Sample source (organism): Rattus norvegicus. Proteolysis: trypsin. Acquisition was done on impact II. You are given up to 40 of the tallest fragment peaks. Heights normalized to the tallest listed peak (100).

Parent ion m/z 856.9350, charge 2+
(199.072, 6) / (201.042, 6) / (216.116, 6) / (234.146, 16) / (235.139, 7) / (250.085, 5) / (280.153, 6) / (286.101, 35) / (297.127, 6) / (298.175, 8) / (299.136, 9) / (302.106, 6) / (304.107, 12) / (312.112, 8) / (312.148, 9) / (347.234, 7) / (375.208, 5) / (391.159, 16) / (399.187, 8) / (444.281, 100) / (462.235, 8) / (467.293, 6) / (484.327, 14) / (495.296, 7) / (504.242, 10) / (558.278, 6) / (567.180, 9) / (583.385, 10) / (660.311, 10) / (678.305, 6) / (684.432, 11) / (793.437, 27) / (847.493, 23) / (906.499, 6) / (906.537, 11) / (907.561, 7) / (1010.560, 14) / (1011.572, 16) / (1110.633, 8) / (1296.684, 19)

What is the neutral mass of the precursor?
1711.855 Da [(m/z − 1.00728) × 2].

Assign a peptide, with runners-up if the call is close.
1. ESSINFEIYSVPLSK | 0.99

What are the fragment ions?
199.072 [b2-H2O]; 234.146 [y2]; 286.101 [b3-H2O]; 298.175 [PLS internal]; 347.234 [y3]; 391.159 [NFE internal]; 399.187 [b4-H2O]; 444.281 [y4]; 462.235 [SINF internal]; 504.242 [INFE internal]; 660.311 [b6-H2O]; 678.305 [b6]; 793.437 [y7]; 906.537 [y8]; 1296.684 [y11]

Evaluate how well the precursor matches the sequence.
The deviation from the calculated m/z of 856.9407 is -6.7 ppm.

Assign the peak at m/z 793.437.
It is y7 at m/z 793.437: the last 7 residues (YSVPLSK), charge 1+.

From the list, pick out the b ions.
b6.